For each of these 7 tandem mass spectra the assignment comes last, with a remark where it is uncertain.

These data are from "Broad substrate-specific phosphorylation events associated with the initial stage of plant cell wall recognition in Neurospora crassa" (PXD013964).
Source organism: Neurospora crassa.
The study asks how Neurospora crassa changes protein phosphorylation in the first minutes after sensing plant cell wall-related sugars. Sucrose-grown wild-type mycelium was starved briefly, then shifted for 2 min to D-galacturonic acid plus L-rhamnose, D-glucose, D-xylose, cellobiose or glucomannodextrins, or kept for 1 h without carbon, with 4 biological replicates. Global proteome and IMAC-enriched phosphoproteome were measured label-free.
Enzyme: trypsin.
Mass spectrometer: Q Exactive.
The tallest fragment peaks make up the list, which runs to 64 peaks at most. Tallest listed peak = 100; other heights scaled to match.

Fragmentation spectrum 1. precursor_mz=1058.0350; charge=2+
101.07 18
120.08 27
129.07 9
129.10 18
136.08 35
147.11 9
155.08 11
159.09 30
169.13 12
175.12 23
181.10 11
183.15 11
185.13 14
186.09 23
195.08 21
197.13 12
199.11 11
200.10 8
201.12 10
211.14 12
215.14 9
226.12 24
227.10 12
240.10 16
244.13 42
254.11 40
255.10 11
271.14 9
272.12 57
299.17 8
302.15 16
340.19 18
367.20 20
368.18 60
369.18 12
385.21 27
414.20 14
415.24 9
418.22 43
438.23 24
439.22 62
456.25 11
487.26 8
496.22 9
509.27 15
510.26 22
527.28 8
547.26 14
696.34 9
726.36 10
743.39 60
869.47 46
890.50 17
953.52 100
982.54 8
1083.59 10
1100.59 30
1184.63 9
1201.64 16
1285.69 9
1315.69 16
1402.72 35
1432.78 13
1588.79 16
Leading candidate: QE[+14.0157]IAAWSNTFPLPVEGWR
Match confidence: high, 90%
Modifications: methylation on E2
Bond coverage: 13 of 17
Protein's organism: Neurospora crassa
Observed mass: 2114.055 Da
Peak labels:
101.07 18 a1
120.08 27 immonium F
129.07 9 ?
129.10 18 ?
136.08 35 ?
147.11 9 ?
155.08 11 ?
159.09 30 immonium W
169.13 12 internal PV-CO
175.12 23 y1
181.10 11 ?
183.15 11 internal PL-CO
185.13 14 internal IA
186.09 23 ?
195.08 21 ?
197.13 12 internal PV
199.11 11 ?
200.10 8 ?
201.12 10 ?
211.14 12 internal PL
215.14 9 ?
226.12 24 ?
227.10 12 ?
240.10 16 ?
244.13 42 a2
254.11 40 b2-H2O
255.10 11 b2-NH3
271.14 9 ?
272.12 57 b2
299.17 8 ?
302.15 16 ?
340.19 18 ?
367.20 20 b3-H2O
368.18 60 b3-NH3
369.18 12 ?
385.21 27 b3
414.20 14 ?
415.24 9 ?
418.22 43 y3
438.23 24 b4-H2O
439.22 62 b4-NH3
456.25 11 b4
487.26 8 ?
496.22 9 ?
509.27 15 b5-H2O
510.26 22 b5-NH3
527.28 8 b5
547.26 14 y4
696.34 9 b6-NH3
726.36 10 y6-NH3
743.39 60 y6
869.47 46 ?
890.50 17 ?
953.52 100 y8
982.54 8 ?
1083.59 10 ?
1100.59 30 y9
1184.63 9 ?
1201.64 16 y10
1285.69 9 ?
1315.69 16 y11
1402.72 35 y12
1432.78 13 ?
1588.79 16 y13

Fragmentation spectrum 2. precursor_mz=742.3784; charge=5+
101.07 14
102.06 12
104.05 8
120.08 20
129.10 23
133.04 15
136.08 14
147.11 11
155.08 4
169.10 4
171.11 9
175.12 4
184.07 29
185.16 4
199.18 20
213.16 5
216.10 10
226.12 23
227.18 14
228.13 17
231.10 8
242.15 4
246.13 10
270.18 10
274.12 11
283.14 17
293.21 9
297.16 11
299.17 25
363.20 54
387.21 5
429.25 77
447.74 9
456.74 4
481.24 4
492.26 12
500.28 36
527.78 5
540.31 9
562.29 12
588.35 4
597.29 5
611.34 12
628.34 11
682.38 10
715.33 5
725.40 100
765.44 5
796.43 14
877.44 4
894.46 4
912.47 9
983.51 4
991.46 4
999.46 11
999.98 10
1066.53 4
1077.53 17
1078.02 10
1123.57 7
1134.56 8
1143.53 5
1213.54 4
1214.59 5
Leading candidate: INALQAATEAAC[+57.0215]LILGVDETIRNEESQAPQAPGQK selected as M+1
Match confidence: low, 55%
Other candidates: INALQAATEAAC[+57.0215]LILGVDETIRN[+0.9840]EESQAPQAPGQK - very low, 35%; INALQAATEAAC[+57.0215]LILGVDETIRNEESQ[+0.9840]APQAPGQK - very low, 10%
Protein's organism: Neurospora crassa
Observed mass: 3706.856 Da (M+1 peak)
Peak labels for the first candidate:
101.07 14 immonium Q
102.06 12 immonium E
104.05 8 ?
120.08 20 ?
129.10 23 y1-H2O
133.04 15 immonium C(cam)
136.08 14 ?
147.11 11 y1
155.08 4 internal PG
169.10 4 internal AP
171.11 9 internal LG
175.12 4 ?
184.07 29 ?
185.16 4 ?
199.18 20 internal LI-CO
213.16 5 ?
216.10 10 internal SQ
226.12 23 internal PQ
227.18 14 internal LI
228.13 17 b2
231.10 8 internal TE
242.15 4 internal LQ
246.13 10 internal C[+57.0215]L-CO
270.18 10 internal LGV
274.12 11 internal C[+57.0215]L
283.14 17 internal PGQ
293.21 9 ?
297.16 11 internal QAP
299.17 25 b3
363.20 54 y7++
387.21 5 internal C[+57.0215]LI
429.25 77 y4
447.74 9 ?
456.74 4 ?
481.24 4 ?
492.26 12 ?
500.28 36 y5
527.78 5 ?
540.31 9 b5
562.29 12 ?
588.35 4 ?
597.29 5 ?
611.34 12 b6
628.34 11 y6
682.38 10 b7
715.33 5 ?
725.40 100 y7
765.44 5 b8-H2O
796.43 14 y8
877.44 4 y16++
894.46 4 b9-H2O
912.47 9 b9
983.51 4 b10
991.46 4 ?
999.46 11 y18++
999.98 10 ?
1066.53 4 ?
1077.53 17 y20++
1078.02 10 ?
1123.57 7 ?
1134.56 8 ?
1143.53 5 ?
1213.54 4 ?
1214.59 5 b12

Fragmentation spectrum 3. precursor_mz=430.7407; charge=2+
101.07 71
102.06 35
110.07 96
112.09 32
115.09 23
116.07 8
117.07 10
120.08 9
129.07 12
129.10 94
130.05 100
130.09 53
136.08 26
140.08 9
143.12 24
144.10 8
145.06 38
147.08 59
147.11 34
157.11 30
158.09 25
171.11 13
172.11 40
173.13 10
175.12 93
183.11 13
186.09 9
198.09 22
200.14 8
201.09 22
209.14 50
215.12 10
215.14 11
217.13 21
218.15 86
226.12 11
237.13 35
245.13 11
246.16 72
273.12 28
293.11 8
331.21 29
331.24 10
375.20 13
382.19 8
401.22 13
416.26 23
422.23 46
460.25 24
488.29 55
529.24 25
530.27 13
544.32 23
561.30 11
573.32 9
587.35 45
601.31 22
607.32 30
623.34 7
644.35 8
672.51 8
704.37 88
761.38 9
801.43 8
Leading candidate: RPFEAAR[+14.0157]
Match confidence: very low, 30%
Observed mass: 859.467 Da
Peak labels:
101.07 71 ?
102.06 35 immonium E
110.07 96 ?
112.09 32 immonium R-NH3
115.09 23 ?
116.07 8 ?
117.07 10 ?
120.08 9 immonium F
129.07 12 ?
129.10 94 ?
130.05 100 ?
130.09 53 ?
136.08 26 ?
140.08 9 ?
143.12 24 ?
144.10 8 ?
145.06 38 ?
147.08 59 ?
147.11 34 ?
157.11 30 ?
158.09 25 ?
171.11 13 ?
172.11 40 y1-NH3
173.13 10 ?
175.12 93 ?
183.11 13 ?
186.09 9 ?
198.09 22 ?
200.14 8 ?
201.09 22 ?
209.14 50 ?
215.12 10 ?
215.14 11 ?
217.13 21 ?
218.15 86 ?
226.12 11 ?
237.13 35 b2-NH3
245.13 11 ?
246.16 72 ?
273.12 28 ?
293.11 8 ?
331.21 29 y3
331.24 10 ?
375.20 13 ?
382.19 8 ?
401.22 13 ?
416.26 23 ?
422.23 46 prec-NH3++
460.25 24 y4
488.29 55 ?
529.24 25 ?
530.27 13 b4
544.32 23 ?
561.30 11 ?
573.32 9 a5
587.35 45 ?
601.31 22 b5
607.32 30 y5
623.34 7 ?
644.35 8 ?
672.51 8 ?
704.37 88 y6
761.38 9 ?
801.43 8 ?

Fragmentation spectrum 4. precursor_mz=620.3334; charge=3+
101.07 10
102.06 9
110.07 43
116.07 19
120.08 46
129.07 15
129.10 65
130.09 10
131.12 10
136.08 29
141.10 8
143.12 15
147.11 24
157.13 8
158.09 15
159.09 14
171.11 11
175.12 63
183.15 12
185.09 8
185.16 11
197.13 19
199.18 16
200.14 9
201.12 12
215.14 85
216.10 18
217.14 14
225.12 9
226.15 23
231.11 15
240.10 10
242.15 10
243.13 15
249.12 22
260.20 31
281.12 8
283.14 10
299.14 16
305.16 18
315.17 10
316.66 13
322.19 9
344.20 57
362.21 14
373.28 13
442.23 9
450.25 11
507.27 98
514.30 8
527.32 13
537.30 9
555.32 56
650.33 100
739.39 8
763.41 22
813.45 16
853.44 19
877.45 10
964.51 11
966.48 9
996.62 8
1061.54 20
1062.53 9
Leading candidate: no peptide assigned
Observed mass: 1857.978 Da

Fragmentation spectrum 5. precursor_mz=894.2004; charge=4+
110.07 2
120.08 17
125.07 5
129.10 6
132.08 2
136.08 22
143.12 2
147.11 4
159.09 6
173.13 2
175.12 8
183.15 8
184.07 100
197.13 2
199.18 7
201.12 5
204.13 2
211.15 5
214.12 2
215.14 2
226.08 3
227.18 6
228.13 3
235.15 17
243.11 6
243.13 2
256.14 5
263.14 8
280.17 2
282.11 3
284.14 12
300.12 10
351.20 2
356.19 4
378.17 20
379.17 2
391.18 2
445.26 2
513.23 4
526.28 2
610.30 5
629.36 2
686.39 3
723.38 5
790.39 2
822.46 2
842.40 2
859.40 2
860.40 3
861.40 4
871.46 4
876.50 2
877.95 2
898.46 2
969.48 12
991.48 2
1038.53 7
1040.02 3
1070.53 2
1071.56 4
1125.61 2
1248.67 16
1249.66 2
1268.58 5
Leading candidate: LLFGHTNGEPSDILPWLSDFFDTVNAGPKQEK selected as M+1
Match confidence: high, 90%
Modifications: none
Bond coverage: 11 of 31
Protein's organism: Neurospora crassa
Observed mass: 3572.772 Da (M+1 peak)
Peak labels:
110.07 2 immonium H
120.08 17 immonium F
125.07 5 ?
129.10 6 y1-H2O
132.08 2 ?
136.08 22 ?
143.12 2 ?
147.11 4 y1
159.09 6 immonium W
173.13 2 ?
175.12 8 ?
183.15 8 ?
184.07 100 ?
197.13 2 ?
199.18 7 a2
201.12 5 ?
204.13 2 ?
211.15 5 ?
214.12 2 ?
215.14 2 ?
226.08 3 ?
227.18 6 b2
228.13 3 ?
235.15 17 ?
243.11 6 internal NAG
243.13 2 ?
256.14 5 ?
263.14 8 ?
280.17 2 ?
282.11 3 internal PSD-H2O
284.14 12 ?
300.12 10 internal PSD
351.20 2 ?
356.19 4 ?
378.17 20 ?
379.17 2 ?
391.18 2 ?
445.26 2 ?
513.23 4 ?
526.28 2 internal PSDIL
610.30 5 ?
629.36 2 y5
686.39 3 y6
723.38 5 ?
790.39 2 ?
822.46 2 ?
842.40 2 ?
859.40 2 ?
860.40 3 ?
861.40 4 ?
871.46 4 y8
876.50 2 ?
877.95 2 ?
898.46 2 y16++
969.48 12 b9
991.48 2 y17++
1038.53 7 b19-NH3++
1040.02 3 y18++
1070.53 2 ?
1071.56 4 y10
1125.61 2 ?
1248.67 16 ?
1249.66 2 ?
1268.58 5 b12

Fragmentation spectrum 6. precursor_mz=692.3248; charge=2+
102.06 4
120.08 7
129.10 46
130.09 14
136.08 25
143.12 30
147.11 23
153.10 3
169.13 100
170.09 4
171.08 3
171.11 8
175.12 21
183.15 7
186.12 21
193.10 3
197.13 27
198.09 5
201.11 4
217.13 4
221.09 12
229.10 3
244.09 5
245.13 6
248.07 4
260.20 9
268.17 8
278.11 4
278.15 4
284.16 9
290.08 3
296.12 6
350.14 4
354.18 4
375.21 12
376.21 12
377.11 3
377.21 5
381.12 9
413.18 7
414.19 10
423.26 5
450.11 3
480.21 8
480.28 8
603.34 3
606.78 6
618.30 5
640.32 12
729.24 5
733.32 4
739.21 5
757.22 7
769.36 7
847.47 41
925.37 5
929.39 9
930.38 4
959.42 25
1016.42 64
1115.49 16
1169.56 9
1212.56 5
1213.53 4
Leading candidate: GLPVSC[+57.0215]EC[+57.0215]GYIK selected as M+1
Match confidence: very high, 99%
Modifications: carbamidomethylation on C6 and carbamidomethylation on C8
Bond coverage: 10 of 11
Protein's organism: Neurospora crassa
Observed mass: 1382.635 Da (M+1 peak)
Peak labels:
102.06 4 immonium E
120.08 7 ?
129.10 46 y1-H2O
130.09 14 y1-NH3
136.08 25 immonium Y
143.12 30 a2
147.11 23 y1
153.10 3 b2-H2O
169.13 100 ?
170.09 4 ?
171.08 3 ?
171.11 8 b2
175.12 21 ?
183.15 7 ?
186.12 21 ?
193.10 3 ?
197.13 27 ?
198.09 5 ?
201.11 4 ?
217.13 4 ?
221.09 12 ?
229.10 3 ?
244.09 5 ?
245.13 6 ?
248.07 4 ?
260.20 9 y2
268.17 8 b3
278.11 4 ?
278.15 4 ?
284.16 9 internal PVS
290.08 3 ?
296.12 6 ?
350.14 4 ?
354.18 4 ?
375.21 12 ?
376.21 12 ?
377.11 3 internal SC[+57.0215]E
377.21 5 ?
381.12 9 internal C[+57.0215]GY
413.18 7 ?
414.19 10 ?
423.26 5 y3
450.11 3 internal C[+57.0215]EC[+57.0215]
480.21 8 ?
480.28 8 y4
603.34 3 ?
606.78 6 y10++
618.30 5 ?
640.32 12 y5
729.24 5 ?
733.32 4 ?
739.21 5 ?
757.22 7 ?
769.36 7 y6
847.47 41 ?
925.37 5 ?
929.39 9 y7
930.38 4 ?
959.42 25 ?
1016.42 64 y8
1115.49 16 y9
1169.56 9 ?
1212.56 5 ?
1213.53 4 ?

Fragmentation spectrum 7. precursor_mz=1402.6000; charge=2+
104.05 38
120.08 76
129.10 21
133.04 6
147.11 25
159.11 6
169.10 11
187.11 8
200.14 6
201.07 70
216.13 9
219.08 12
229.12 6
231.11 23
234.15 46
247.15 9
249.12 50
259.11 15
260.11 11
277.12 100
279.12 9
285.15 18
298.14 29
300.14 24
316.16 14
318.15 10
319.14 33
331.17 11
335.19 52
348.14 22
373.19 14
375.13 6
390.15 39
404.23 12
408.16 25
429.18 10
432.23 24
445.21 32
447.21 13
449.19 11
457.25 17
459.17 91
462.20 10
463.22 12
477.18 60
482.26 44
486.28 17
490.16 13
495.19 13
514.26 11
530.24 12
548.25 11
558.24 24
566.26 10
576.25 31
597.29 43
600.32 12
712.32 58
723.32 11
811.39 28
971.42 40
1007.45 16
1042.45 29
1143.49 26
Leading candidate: EFMSVFGNLVDN[+0.9840]C[+57.0215]FTAC[+57.0215]VDDFTSK
Match confidence: low, 45%
Other candidates: EFMSVFGNLVDNC[+57.0215]FTAC[+57.0215]VDDFTSK selected as M+1 - very low, 35%; EFMSVFGN[+0.9840]LVDNC[+57.0215]FTAC[+57.0215]VDDFTSK - very low, 10%
Protein's organism: Neurospora crassa
Observed mass: 2803.185 Da
Peak labels for the first candidate:
104.05 38 immonium M
120.08 76 immonium F
129.10 21 y1-H2O
133.04 6 immonium C(cam)
147.11 25 y1
159.11 6 internal SV-CO
169.10 11 internal SV-H2O
187.11 8 internal SV
200.14 6 ?
201.07 70 internal MS-H2O
216.13 9 y2-H2O
219.08 12 internal MS
229.12 6 ?
231.11 23 ?
234.15 46 y2
247.15 9 internal VF
249.12 50 a2
259.11 15 b2-H2O
260.11 11 internal C[+57.0215]V
277.12 100 b2
279.12 9 internal FM
285.15 18 internal GNL
298.14 29 ?
300.14 24 internal MSV-H2O
316.16 14 ?
318.15 10 internal MSV
319.14 33 internal FGN
331.17 11 ?
335.19 52 y3
348.14 22 ?
373.19 14 ?
375.13 6 internal C[+57.0215]VD
390.15 39 b3-H2O
404.23 12 ?
408.16 25 b3
429.18 10 ?
432.23 24 internal FGNL
445.21 32 ?
447.21 13 ?
449.19 11 ?
457.25 17 ?
459.17 91 ?
462.20 10 ?
463.22 12 ?
477.18 60 b4-H2O
482.26 44 y4
486.28 17 ?
490.16 13 internal VDN[+0.9840]C[+57.0215]
495.19 13 b4
514.26 11 ?
530.24 12 ?
548.25 11 ?
558.24 24 ?
566.26 10 ?
576.25 31 b5-H2O
597.29 43 y5
600.32 12 ?
712.32 58 y6
723.32 11 b6-H2O
811.39 28 y7
971.42 40 y8
1007.45 16 ?
1042.45 29 y9
1143.49 26 y10